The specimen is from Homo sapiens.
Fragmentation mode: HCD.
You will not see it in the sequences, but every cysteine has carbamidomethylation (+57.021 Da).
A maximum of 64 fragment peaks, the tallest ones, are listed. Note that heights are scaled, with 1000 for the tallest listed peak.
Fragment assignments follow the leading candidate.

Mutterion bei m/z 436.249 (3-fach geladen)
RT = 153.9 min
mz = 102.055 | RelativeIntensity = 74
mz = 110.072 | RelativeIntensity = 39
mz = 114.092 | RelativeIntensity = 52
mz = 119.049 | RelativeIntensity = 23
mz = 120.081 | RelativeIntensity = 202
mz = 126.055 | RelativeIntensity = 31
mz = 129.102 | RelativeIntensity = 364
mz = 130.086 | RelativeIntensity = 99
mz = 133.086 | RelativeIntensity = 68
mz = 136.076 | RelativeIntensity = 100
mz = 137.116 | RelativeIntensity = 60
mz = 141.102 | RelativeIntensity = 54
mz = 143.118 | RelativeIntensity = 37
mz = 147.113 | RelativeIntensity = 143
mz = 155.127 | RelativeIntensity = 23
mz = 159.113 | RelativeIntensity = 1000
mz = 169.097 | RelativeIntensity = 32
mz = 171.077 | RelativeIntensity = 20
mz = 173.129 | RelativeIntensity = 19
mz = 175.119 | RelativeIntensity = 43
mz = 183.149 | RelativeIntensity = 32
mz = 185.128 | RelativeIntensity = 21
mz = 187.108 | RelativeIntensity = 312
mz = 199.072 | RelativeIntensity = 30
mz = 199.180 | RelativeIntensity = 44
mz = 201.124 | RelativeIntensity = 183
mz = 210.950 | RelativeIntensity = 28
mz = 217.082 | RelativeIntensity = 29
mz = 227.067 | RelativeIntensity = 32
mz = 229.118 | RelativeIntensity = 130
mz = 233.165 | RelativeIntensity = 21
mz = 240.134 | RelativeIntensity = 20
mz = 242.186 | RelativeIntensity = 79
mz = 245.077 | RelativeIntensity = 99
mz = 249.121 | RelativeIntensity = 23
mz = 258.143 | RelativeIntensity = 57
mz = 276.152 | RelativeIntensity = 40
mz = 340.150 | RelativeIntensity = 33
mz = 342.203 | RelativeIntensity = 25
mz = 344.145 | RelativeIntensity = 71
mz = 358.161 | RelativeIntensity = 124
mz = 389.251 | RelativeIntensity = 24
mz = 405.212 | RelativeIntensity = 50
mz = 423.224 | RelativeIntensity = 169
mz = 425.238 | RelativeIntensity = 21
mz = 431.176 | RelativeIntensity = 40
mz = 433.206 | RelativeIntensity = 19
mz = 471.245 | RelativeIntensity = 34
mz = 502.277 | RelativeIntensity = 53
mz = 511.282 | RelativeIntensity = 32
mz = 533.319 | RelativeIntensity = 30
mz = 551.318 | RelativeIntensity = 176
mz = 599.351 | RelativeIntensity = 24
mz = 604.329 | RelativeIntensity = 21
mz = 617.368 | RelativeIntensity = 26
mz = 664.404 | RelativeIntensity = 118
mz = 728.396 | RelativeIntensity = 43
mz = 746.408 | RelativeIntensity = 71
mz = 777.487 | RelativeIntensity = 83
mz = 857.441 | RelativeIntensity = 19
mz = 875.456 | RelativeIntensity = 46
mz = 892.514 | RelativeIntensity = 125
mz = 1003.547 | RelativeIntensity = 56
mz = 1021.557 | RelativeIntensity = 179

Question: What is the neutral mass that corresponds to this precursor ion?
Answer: Multiplying (m/z − 1.00728) by 3 gives a neutral mass of 1305.725 Da.

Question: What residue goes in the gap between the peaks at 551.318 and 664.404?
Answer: Observed difference: 113.086. Matching residue: leucine or isoleucine (L/I). Residue mass: 113.084.

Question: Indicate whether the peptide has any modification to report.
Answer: None.

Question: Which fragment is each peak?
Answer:
102.055: immonium E
120.081: immonium F
129.102: y1-H2O+
130.086: y1-NH3+
147.113: y1+
159.113: a2+
169.097: b2-H2O+
187.108: b2+
201.124: VE-CO internal
217.082: ED-CO internal
227.067: ED-H2O internal
229.118: VE internal
242.186: LK internal
245.077: ED internal
258.143: y2-H2O+
276.152: y2+
340.150: EDL-H2O internal
342.203: DLL internal
344.145: VED internal
358.161: EDL internal
389.251: y6++
405.212: y3-H2O+
423.224: y3+
431.176: SVED internal
471.245: EDLL internal
502.277: y8-H2O++
511.282: y8++
551.318: y4+
604.329: y10++
664.404: y5+
777.487: y6+
892.514: y7+
1003.547: y8-H2O+
1021.557: y8+

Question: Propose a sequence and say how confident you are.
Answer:
1) VSVEDLLKFEK [99%]

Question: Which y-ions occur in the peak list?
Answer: y1, y2, y3, y4, y5, y6, y7, y8 and y10.

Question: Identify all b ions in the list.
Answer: b2.